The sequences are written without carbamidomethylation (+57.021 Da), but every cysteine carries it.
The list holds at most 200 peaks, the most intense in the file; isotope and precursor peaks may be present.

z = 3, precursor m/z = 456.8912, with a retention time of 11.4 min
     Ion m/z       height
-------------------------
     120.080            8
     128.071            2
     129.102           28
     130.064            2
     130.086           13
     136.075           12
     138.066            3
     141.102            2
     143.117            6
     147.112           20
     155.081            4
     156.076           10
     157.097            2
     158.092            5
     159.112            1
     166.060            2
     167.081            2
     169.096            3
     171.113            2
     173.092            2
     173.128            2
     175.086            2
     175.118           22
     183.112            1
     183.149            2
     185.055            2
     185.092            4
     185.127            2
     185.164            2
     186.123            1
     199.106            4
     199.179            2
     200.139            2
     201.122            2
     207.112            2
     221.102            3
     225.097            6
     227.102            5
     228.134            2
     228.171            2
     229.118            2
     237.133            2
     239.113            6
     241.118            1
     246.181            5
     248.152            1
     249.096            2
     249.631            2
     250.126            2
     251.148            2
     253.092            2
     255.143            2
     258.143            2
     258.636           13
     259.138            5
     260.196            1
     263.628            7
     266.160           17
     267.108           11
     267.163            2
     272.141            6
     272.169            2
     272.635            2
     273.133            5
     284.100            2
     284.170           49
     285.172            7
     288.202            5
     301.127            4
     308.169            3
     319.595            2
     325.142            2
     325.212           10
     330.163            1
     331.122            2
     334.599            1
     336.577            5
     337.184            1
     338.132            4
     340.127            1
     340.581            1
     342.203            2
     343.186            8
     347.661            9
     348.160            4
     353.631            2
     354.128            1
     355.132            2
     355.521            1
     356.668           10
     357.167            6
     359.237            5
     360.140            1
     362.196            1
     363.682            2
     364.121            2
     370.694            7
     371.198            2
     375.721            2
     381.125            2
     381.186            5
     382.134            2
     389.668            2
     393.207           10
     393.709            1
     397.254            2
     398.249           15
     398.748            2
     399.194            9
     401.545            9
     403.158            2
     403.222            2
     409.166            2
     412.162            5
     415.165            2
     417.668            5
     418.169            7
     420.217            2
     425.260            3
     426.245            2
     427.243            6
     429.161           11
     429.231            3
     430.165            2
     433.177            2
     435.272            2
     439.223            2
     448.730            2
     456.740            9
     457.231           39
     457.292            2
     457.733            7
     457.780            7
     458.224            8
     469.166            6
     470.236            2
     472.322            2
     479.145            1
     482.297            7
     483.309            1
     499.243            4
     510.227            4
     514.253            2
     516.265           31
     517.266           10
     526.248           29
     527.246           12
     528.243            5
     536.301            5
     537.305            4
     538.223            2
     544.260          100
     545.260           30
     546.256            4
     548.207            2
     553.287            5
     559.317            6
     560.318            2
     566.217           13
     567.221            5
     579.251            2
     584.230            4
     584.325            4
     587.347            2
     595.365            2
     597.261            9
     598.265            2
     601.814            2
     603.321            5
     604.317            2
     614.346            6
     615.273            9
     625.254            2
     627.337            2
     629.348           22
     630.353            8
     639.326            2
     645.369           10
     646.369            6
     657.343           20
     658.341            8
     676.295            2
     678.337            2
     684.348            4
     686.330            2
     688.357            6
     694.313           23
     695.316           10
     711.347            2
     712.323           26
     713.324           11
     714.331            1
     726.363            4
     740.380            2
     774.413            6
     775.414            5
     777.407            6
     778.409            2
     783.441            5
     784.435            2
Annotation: 147.112 y1 | 284.170 y2 | 399.194 y3 | 615.273 y5 | 712.323 y6 | 356.668 y6++ | 343.186 b2 | 229.118 b3++ | 544.260 b4 | 272.635 b4++ | 657.343 b5 | 129.102 y1-H2O | 130.086 y1-NH3 | 266.160 y2-H2O | 381.186 y3-H2O | 510.227 y4-H2O | 597.261 y5-H2O | 694.313 y6-H2O | 347.661 y6-H2O++ | 439.223 b3-H2O | 526.248 b4-H2O | 263.628 b4-H2O++ | 429.231 a3 | 516.265 a4 | 629.348 a5 | 157.097 int. PS-CO | 167.081 int. PS-H2O | 173.128 int. SL-CO | 183.112 int. SL-H2O | 185.092 int. PS | 201.122 int. SL | 225.097 int. N(deam)H-CO | 253.092 int. N(deam)H | 273.133 int. WN-CO | 301.127 int. WN | 364.121 int. EN(deam)H-H2O | 382.134 int. EN(deam)H | 429.161 int. PSEN(deam) | 469.166 int. SEN(deam)H | 566.217 int. PSEN(deam)H | 267.163 y2-H2O M+1 | 285.172 y2 M+1 | 348.160 y6-H2O++ M+1 | 357.167 y6++ M+1 | 430.165 int. PSEN(deam) M+1 | 517.266 a4 M+1 | 527.246 b4-H2O M+1 | 545.260 b4 M+1 | 567.221 int. PSEN(deam)H M+1 | 598.265 y5-H2O M+1 | 630.353 a5 M+1 | 658.341 b5 M+1 | 695.316 y6-H2O M+1 | 713.324 y6 M+1 | 714.331 y6 M+2
Top candidate: RWNSLPSEN(deam)HK
Posterior probability: 0.99
PTMs: deamidation on N9
Explained intensity: 53%
Backbone bonds with an ion: 8 of 10
Protein match: Mitochondrial import receptor subunit TOM34 (TOMM34, Q15785)
Position in protein: 157-167

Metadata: organism=Homo sapiens. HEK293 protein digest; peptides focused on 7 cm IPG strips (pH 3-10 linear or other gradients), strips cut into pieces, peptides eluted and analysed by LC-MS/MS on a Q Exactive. Sample conditions: run type: fraction series; strain: HEK293; material: cells; dose: 1 mg peptide; fraction: 04. Proteins were proteolysed with trypsin. The method of fragmentation was HCD.